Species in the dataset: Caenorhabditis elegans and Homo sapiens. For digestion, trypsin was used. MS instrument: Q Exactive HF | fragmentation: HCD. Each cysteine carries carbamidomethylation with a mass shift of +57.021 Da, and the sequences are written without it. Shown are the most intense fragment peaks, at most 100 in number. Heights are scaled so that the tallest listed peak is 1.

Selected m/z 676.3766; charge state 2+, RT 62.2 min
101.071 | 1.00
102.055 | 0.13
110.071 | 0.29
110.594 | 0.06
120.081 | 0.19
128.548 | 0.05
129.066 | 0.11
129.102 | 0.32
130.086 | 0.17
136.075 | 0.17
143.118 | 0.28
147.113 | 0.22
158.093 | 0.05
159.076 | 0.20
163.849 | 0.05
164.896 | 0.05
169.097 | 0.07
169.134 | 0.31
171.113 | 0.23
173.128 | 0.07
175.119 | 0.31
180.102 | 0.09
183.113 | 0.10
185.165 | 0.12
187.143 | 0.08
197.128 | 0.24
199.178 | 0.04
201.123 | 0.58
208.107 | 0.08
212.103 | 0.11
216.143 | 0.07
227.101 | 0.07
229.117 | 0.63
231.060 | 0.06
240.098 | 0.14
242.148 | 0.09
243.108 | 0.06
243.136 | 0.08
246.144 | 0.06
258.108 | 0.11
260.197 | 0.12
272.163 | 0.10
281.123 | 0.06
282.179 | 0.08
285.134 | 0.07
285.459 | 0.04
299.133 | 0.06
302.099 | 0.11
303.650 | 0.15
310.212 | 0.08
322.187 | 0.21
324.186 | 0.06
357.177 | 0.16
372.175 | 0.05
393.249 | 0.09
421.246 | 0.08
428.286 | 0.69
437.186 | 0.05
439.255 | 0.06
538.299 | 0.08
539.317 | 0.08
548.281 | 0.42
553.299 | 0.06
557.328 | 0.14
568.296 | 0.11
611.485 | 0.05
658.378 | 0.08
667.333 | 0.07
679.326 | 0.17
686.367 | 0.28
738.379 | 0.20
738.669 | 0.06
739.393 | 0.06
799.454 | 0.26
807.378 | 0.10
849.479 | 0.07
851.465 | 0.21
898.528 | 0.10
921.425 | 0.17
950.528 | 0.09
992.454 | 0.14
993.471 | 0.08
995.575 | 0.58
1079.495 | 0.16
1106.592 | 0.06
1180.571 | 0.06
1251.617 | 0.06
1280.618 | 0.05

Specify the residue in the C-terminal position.
K (lysine).

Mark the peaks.
147.113 -> y1 +K; 260.197 -> y2 +L; 428.286 -> y4 +PA; 557.328 -> y5 +E; 686.367 -> y6 +E; 799.454 -> y7 +I; 898.528 -> y8 +V; 995.575 -> y9 +P; 229.117 -> b2 +VE; 357.177 -> b3 +Q; 553.299 -> b5 +PV; 129.102 -> y1-H2O; 130.086 -> y1-NH3; 539.317 -> y5-H2O; 201.123 -> a2; 282.179 -> int PAL; 310.212 -> int PVI; 372.175 -> int IEE; 439.255 -> int PVIE; 568.296 -> int PVIEE; 101.071 -> imm. Q; 102.055 -> imm. E

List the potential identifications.
#1 VEQPVIEEPALK: 0.99

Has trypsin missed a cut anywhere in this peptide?
Count: 0.

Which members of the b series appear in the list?
b2, b3 and b5.

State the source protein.
Lysine-rich nucleolar protein 1 (KNOP1, Q1ED39, Homo sapiens), residues 276 to 287.

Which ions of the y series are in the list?
y1, y2, y4, y5, y6, y7, y8 and y9.